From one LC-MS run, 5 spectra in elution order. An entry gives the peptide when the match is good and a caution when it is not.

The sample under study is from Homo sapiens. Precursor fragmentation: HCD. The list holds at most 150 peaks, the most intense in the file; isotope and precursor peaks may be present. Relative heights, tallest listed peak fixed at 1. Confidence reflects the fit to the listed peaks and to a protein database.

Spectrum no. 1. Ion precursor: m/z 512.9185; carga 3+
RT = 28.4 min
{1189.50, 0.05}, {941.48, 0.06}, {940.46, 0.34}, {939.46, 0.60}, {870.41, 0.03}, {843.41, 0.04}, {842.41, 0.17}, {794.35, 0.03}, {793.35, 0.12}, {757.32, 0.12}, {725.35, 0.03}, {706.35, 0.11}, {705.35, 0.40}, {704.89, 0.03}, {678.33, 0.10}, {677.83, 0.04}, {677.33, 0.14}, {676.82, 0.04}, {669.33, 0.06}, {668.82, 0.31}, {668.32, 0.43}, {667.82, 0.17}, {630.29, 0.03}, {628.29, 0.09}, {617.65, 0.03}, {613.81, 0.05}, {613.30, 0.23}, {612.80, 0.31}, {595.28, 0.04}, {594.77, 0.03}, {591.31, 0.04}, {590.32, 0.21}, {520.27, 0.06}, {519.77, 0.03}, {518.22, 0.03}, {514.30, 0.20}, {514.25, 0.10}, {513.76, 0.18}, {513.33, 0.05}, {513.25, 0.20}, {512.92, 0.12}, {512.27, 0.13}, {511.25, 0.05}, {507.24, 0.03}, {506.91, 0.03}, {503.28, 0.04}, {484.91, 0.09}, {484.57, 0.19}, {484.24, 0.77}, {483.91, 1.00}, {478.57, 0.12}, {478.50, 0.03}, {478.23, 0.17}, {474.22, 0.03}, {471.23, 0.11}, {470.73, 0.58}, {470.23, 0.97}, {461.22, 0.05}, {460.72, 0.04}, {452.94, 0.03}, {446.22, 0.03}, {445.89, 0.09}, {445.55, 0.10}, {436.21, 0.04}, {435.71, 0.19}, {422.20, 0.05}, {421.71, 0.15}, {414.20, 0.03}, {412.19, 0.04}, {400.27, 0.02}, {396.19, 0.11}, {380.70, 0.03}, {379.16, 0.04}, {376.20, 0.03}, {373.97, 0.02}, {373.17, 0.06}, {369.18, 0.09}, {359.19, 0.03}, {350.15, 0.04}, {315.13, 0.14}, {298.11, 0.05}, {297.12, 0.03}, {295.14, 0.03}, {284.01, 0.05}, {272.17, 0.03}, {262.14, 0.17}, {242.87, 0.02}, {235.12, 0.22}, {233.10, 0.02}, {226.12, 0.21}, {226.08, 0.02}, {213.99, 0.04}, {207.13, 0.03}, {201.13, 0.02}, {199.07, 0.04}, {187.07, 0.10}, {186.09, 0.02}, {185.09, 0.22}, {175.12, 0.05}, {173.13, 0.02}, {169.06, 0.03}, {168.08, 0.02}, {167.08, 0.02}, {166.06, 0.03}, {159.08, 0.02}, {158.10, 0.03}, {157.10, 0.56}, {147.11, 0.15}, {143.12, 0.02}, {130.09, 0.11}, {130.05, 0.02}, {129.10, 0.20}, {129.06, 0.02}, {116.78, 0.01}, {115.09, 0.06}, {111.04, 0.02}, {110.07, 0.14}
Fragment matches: immonium H at 110.07; y(1)-H2O at 129.10; y(1)-NH3 at 130.09; y(1) at 147.11; a(2) at 157.10; a(2) isotope at 158.10; internal GE-CO at 159.08; b(2)-H2O at 167.08; internal GE-H2O at 169.06; b(2) at 185.09; internal GE at 187.07; internal SL at 201.13; internal PH-CO at 207.13; internal PQ at 226.12; internal PH at 235.12; y(2) at 262.14; b(3)-H2O at 295.14; internal QGE-H2O at 297.12; internal QGE at 315.13; internal PHD at 350.15; y(3)-NH3 at 373.17; internal PQGE at 412.19; internal QGEV at 414.20; y(7) 2+ at 421.71; y(7) 2+ isotope at 422.20; y(8)-H2O 2+ at 461.22; y(8) 2+ at 470.23; y(8) 2+ isotope at 470.73; y(8) 2+ 2nd isotope at 471.23; b(9) 2+ at 474.22; y(13) 3+ at 483.91; y(13) 3+ isotope at 484.24; y(13) 3+ 2nd isotope at 484.57; y(13) 3+ 3rd isotope at 484.91; y(4) at 503.28; precursor-H2O 3+ at 506.91; precursor-H2O 3+ isotope at 507.24; y(9)-NH3 2+ at 511.25; y(9) 2+ at 519.77; y(5) at 590.32; y(11) 2+ at 612.80; y(11) 2+ isotope at 613.30; y(11) 2+ 2nd isotope at 613.81; y(12)-H2O 2+ at 667.82; y(12)-NH3 2+ at 668.32; y(12)-NH3 2+ isotope at 668.82; y(12)-NH3 2+ 2nd isotope at 669.33; y(12) 2+ at 676.82; b(7)-H2O at 677.33; internal PHDSLQ at 678.33; y(6) at 705.35; y(6) isotope at 706.35; y(13) 2+ at 725.35; y(7) at 842.41; y(7) isotope at 843.41; y(8) at 939.46; y(8) isotope at 940.46
Candidate sequences: {"SPQGEVPHDSLQDK": "high, 99%"}
Mods: none
Chemical formula: C64H101N19O25
Precursor mass error: +7.8 ppm
Bond coverage: 11 of 13
Protein: Engulfment and cell motility protein 1 (ELMO1, Q92556)
Measured neutral mass: 1535.734 Da

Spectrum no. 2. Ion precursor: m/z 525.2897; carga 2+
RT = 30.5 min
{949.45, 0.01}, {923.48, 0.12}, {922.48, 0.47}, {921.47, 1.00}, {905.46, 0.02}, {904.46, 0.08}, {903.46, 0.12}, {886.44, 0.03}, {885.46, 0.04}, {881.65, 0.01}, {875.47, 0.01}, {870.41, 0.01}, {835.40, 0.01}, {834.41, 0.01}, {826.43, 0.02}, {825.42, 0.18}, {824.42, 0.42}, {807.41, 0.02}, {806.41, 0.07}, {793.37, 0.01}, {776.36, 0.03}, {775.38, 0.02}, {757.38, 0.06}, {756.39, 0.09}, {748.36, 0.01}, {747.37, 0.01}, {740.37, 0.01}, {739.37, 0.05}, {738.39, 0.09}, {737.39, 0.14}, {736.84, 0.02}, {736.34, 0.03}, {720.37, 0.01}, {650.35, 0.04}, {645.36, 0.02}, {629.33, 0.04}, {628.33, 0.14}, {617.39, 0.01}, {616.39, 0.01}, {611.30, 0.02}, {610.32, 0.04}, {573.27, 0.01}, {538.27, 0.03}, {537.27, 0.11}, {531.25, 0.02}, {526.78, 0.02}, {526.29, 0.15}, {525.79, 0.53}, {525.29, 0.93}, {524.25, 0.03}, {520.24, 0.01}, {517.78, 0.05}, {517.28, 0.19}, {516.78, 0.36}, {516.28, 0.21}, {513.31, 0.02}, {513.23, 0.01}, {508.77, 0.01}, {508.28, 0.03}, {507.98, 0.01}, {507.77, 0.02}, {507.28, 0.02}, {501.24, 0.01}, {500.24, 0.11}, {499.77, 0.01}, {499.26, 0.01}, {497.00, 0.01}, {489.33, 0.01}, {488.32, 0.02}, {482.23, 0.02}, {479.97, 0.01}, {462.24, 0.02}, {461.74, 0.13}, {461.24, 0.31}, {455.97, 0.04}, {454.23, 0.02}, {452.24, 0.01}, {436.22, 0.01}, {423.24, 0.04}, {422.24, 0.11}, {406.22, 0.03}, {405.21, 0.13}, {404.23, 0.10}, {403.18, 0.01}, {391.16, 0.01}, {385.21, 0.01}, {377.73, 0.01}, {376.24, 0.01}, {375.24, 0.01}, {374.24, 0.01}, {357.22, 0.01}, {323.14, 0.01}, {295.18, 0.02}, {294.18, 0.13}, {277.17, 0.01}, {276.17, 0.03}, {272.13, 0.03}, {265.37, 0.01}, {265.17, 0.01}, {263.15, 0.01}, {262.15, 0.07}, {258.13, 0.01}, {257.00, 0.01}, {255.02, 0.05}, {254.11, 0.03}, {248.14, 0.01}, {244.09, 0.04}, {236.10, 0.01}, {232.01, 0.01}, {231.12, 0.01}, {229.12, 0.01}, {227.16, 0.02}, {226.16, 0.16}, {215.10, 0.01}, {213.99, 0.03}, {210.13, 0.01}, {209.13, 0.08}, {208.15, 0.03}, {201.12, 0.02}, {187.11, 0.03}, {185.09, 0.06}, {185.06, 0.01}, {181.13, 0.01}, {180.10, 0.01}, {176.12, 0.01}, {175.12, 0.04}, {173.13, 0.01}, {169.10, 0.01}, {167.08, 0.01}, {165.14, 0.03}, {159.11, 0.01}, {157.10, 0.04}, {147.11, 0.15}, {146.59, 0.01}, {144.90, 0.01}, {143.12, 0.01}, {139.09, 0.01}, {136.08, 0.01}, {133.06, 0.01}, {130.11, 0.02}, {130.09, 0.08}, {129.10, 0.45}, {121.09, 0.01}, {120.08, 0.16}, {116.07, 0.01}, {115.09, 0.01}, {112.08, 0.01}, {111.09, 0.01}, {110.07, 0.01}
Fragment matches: immonium F at 120.08; immonium F isotope at 121.09; y(1)-H2O at 129.10; y(1)-NH3 at 130.09; y(1)-H2O isotope at 130.11; y(1) at 147.11; internal PS-CO at 157.10; internal PS-H2O at 167.08; internal SL-CO at 173.13; internal PS at 185.09; internal SL at 201.12; b(2)-H2O at 208.15; b(2)-NH3 at 209.13; b(2)-NH3 isotope at 210.13; b(2) at 226.16; b(2) isotope at 227.16; internal LD at 229.12; internal DQ at 244.09; internal PSS-H2O at 254.11; internal PSS at 272.13; y(2)-H2O at 276.17; y(2) at 294.18; internal PSSL at 385.21; internal DQF at 391.16; internal SSLD at 403.18; y(3)-H2O at 404.23; y(3)-NH3 at 405.21; y(3)-NH3 isotope at 406.22; y(3) at 422.24; y(3) isotope at 423.24; b(8) 2+ at 452.24; y(8) 2+ at 461.24; y(8) 2+ isotope at 461.74; y(8) 2+ 2nd isotope at 462.24; internal PSSLD at 500.24; internal PSSLD isotope at 501.24; b(5) at 513.31; precursor-H2O 2+ at 516.28; precursor-NH3 2+ at 516.78; precursor-NH3 2+ isotope at 517.28; y(4)-NH3 at 520.24; precursor 2+ at 525.29; precursor 2+ isotope at 525.79; precursor 2+ 2nd isotope at 526.29; y(4) at 537.27; y(4) isotope at 538.27; b(6)-H2O at 610.32; b(6)-NH3 at 611.30; b(6) at 628.33; y(5) at 650.35; y(6) at 737.39; y(6) isotope at 738.39; b(7)-NH3 at 739.37; b(7) at 756.39; y(7)-H2O at 806.41; y(7)-H2O isotope at 807.41; y(7) at 824.42; y(7) isotope at 825.42; y(7) 2nd isotope at 826.43; a(8) at 875.47; b(8)-H2O at 885.46; b(8)-NH3 at 886.44; b(8) at 903.46; b(8) isotope at 904.46; b(8) 2nd isotope at 905.46; y(8) at 921.47; y(8) isotope at 922.48; y(8) 2nd isotope at 923.48
Candidate sequences: {"KPSSLDQFK": "high, 99%"}
Mods: none
Chemical formula: C47H76N12O15
Precursor mass error: +9.1 ppm
Bond coverage: 8 of 8
Protein: Engulfment and cell motility protein 1 (ELMO1, Q92556)
Measured neutral mass: 1048.565 Da

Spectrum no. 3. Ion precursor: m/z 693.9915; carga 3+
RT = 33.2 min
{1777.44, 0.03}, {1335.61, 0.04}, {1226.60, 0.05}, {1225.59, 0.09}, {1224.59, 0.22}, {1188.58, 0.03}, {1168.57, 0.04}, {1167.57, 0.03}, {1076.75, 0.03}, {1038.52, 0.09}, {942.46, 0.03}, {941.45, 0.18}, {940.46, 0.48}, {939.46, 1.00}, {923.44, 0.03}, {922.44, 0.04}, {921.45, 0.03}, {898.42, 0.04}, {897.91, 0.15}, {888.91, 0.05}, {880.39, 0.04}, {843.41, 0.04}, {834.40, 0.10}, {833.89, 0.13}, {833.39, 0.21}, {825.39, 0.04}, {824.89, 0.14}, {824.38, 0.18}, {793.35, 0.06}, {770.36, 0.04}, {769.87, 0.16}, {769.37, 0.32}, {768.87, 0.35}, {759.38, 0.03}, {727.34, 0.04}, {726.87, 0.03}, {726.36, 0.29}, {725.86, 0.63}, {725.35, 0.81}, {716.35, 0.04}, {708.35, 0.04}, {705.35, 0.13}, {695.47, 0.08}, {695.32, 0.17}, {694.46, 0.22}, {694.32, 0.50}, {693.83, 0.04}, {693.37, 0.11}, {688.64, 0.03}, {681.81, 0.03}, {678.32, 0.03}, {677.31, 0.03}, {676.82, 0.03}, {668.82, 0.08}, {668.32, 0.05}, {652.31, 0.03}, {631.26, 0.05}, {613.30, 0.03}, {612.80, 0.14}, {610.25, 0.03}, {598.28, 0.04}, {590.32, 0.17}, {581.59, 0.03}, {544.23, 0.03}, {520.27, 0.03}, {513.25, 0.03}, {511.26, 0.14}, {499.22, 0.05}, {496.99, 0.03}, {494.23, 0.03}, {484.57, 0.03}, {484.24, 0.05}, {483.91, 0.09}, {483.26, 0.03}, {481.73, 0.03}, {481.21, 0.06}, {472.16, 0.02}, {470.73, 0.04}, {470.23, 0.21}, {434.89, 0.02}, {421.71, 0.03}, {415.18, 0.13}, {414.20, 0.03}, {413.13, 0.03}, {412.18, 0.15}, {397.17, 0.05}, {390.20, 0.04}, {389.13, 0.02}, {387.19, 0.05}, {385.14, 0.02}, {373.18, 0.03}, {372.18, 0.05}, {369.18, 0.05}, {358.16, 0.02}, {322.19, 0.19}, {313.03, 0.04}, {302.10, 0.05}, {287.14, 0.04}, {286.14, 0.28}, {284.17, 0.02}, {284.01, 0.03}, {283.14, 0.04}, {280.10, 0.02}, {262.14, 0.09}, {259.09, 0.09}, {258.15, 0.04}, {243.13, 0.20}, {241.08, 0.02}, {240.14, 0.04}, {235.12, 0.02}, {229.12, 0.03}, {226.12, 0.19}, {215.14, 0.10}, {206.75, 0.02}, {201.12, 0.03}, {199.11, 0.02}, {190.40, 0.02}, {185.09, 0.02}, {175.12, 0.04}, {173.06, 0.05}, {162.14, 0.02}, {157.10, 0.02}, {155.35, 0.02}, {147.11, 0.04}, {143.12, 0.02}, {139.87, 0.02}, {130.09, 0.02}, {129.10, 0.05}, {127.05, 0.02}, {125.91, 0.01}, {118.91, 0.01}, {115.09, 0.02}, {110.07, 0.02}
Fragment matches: immonium H at 110.07; y(1)-H2O at 129.10; y(1)-NH3 at 130.09; y(1) at 147.11; internal SP-CO at 157.10; b(2) at 173.06; internal SP at 185.09; internal SL at 201.12; internal LE-CO at 215.14; internal PQ at 226.12; internal DL at 229.12; internal PH at 235.12; internal EE-H2O at 241.08; internal LE at 243.13; a(3) at 258.15; internal EE at 259.09; y(2) at 262.14; internal PQG at 283.14; b(3) at 286.14; b(3) isotope at 287.14; internal DLE at 358.16; a(4) at 387.19; y(3) at 390.20; b(4)-H2O at 397.17; internal PQGE at 412.18; internal QGEV at 414.20; b(4) at 415.18; y(7) 2+ at 421.71; y(8) 2+ at 470.23; y(8) 2+ isotope at 470.73; y(9)-NH3 2+ at 511.26; b(5) at 544.23; y(5) at 590.32; y(11) 2+ at 612.80; y(11) 2+ isotope at 613.30; b(6) at 631.26; y(12)-NH3 2+ at 668.32; y(12)-NH3 2+ isotope at 668.82; y(12) 2+ at 676.82; internal PHDSLQ at 678.32; y(6) at 705.35; y(13)-H2O 2+ at 716.35; y(13) 2+ at 725.35; y(13) 2+ isotope at 725.86; y(13) 2+ 2nd isotope at 726.36; y(14) 2+ at 768.87; y(14) 2+ isotope at 769.37; y(14) 2+ 2nd isotope at 769.87; y(7)-H2O at 824.38; y(7)-H2O isotope at 825.39; y(15) 2+ at 833.39; y(15) 2+ isotope at 833.89; y(16)-H2O 2+ at 888.91; y(16) 2+ at 897.91; y(16) 2+ isotope at 898.42; y(8)-H2O at 921.45; y(8) at 939.46; y(8) isotope at 940.46; y(9) at 1038.52; y(10) at 1167.57; y(10) isotope at 1168.57; y(11) at 1224.59; y(11) isotope at 1225.59; y(11) 2nd isotope at 1226.60; y(12)-NH3 at 1335.61
Candidate sequences: {"GDLEESPQGEVPHDSLQDK": "high, 99%"}
Mods: none
Chemical formula: C86H134N24O36
Precursor mass error: +6.4 ppm
Bond coverage: 16 of 18
Protein: Engulfment and cell motility protein 1 (ELMO1, Q92556)
Measured neutral mass: 2078.953 Da

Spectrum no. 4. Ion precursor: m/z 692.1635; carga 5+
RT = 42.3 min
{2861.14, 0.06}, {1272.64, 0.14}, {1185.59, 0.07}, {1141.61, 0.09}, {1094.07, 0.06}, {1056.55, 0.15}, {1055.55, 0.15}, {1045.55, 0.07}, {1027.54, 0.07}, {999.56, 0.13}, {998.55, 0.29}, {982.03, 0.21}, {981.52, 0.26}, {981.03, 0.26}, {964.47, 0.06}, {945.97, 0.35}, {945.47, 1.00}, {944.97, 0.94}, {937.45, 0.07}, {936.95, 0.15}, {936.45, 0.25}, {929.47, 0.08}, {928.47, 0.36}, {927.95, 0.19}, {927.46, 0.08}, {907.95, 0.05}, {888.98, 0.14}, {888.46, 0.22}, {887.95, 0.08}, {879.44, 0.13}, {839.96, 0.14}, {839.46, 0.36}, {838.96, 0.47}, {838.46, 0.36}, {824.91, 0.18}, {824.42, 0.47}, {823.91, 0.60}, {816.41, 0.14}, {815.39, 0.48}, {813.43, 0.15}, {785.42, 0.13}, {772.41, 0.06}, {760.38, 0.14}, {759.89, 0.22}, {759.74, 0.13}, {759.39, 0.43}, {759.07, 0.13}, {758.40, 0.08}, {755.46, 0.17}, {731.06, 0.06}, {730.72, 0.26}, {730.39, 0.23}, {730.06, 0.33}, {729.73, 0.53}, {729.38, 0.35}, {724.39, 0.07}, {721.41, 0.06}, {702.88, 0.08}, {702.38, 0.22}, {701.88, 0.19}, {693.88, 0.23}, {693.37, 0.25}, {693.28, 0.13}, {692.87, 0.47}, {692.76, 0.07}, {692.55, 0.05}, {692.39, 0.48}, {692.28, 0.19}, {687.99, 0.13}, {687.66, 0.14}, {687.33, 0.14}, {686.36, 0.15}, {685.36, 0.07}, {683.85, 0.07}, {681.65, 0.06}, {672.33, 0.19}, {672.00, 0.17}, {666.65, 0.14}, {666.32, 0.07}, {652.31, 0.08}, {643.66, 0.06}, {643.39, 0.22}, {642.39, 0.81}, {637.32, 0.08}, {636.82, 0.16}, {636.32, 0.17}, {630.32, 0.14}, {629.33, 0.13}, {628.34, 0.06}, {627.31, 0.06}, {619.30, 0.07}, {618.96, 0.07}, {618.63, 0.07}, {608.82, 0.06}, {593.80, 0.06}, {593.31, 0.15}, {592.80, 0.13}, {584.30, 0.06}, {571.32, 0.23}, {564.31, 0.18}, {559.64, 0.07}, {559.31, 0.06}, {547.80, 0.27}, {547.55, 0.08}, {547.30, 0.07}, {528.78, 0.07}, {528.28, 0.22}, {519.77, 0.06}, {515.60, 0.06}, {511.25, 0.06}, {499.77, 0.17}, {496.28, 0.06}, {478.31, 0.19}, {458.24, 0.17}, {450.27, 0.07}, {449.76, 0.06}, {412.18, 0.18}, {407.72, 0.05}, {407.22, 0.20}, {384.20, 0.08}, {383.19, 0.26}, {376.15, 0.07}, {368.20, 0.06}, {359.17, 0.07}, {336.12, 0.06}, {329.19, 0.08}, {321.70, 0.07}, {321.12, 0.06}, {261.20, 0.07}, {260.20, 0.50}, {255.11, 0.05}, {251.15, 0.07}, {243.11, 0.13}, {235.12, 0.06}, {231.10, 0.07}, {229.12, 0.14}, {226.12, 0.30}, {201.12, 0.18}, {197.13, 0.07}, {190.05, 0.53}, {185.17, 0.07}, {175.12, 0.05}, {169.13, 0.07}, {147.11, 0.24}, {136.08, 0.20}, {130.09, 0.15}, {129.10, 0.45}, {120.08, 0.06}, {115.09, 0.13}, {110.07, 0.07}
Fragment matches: immonium H at 110.07; y(1)-H2O at 129.10; y(1)-NH3 at 130.09; immonium Y at 136.08; y(1) at 147.11; y(2) at 260.20; y(2) isotope at 261.20; y(6) 2+ at 321.70; internal YGD at 336.12; internal GEVP at 383.19; internal GEVP isotope at 384.20; b(7) 2+ at 407.22; b(7) 2+ isotope at 407.72; internal PQGE at 412.18; b(4) at 478.31; internal PVADI at 496.28; internal PQGEV at 511.25; b(9)-NH3 2+ at 519.77; b(9) 2+ at 528.28; b(9) 2+ isotope at 528.78; y(15) 3+ at 559.31; y(15) 3+ isotope at 559.64; b(10)-NH3 2+ at 584.30; b(10) 2+ at 592.80; b(10) 2+ isotope at 593.31; b(11)-H2O 2+ at 627.31; b(11) 2+ at 636.32; b(11) 2+ isotope at 636.82; b(11) 2+ 2nd isotope at 637.32; y(6) at 642.39; y(6) isotope at 643.39; y(13) 2+ at 721.41; y(20) 3+ at 729.38; y(7) at 755.46; y(21) 3+ at 758.40; b(7) at 813.43; y(15) 2+ at 838.46; y(15) 2+ isotope at 838.96; y(15) 2+ 2nd isotope at 839.46; y(15) 2+ 3rd isotope at 839.96; y(18) 2+ at 981.03; b(9) at 1055.55; b(9) isotope at 1056.55
Candidate sequences: {"KVLHYGDLEESPQGEVPHDSLQDKLPVADIK": "fairly high, 90%"}
Mods: none
Chemical formula: C153H242N40O51
Precursor mass error: +6.9 ppm
Bond coverage: 12 of 30
Protein: Engulfment and cell motility protein 1 (ELMO1, Q92556)
Measured neutral mass: 3455.781 Da

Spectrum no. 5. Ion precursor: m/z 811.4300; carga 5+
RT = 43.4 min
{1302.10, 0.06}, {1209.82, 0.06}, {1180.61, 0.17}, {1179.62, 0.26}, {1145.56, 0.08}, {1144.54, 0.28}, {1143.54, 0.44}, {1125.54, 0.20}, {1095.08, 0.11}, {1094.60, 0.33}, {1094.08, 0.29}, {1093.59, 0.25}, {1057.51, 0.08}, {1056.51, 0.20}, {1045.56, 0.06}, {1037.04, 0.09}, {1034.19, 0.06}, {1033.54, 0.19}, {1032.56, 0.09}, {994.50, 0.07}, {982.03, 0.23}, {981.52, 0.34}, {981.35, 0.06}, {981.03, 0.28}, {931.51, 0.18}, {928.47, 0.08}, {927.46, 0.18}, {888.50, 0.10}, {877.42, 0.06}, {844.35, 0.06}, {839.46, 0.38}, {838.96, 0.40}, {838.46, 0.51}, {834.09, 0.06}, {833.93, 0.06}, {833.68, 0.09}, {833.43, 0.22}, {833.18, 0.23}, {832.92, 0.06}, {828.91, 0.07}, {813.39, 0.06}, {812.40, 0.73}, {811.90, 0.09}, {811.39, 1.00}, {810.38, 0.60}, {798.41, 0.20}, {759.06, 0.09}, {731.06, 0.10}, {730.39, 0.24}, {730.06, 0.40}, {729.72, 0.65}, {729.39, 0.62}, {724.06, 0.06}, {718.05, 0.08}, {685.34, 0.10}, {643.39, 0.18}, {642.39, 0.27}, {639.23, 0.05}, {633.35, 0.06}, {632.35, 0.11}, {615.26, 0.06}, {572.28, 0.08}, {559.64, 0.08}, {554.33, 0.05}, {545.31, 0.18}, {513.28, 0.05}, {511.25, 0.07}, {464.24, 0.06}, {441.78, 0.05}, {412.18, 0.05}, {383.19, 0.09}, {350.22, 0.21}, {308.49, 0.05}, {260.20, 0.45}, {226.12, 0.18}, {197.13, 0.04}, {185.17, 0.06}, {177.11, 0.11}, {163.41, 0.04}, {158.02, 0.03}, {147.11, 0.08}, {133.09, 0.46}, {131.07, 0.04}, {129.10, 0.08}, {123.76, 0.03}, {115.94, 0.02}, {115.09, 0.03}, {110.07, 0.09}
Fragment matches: y(1)-H2O at 129.10; y(1) at 147.11; y(2) at 260.20; y(5) at 545.31; y(6) at 632.35; y(6) isotope at 633.35; y(9) at 931.51; y(10) at 1032.56; y(11) at 1179.62; y(11) isotope at 1180.61
Candidate sequences: {"IDFARQKLDPKIAVAAQNC[Carbamidomethyl]YKVTN[Deamidated]GAFTGEISPGMIK": "low, 40%", "IDFARQKLDPKIAVAAQN[Deamidated]C[Carbamidomethyl]YKVTNGAFTGEISPGMIK": "very low, 10%", "IDFARQKLDPKIAVAAQ[Deamidated]NC[Carbamidomethyl]YKVTNGAFTGEISPGMIK": "very low, 5%", "something else": "low, 45%"}
Localization is not certain.
Measured neutral mass: 4052.114 Da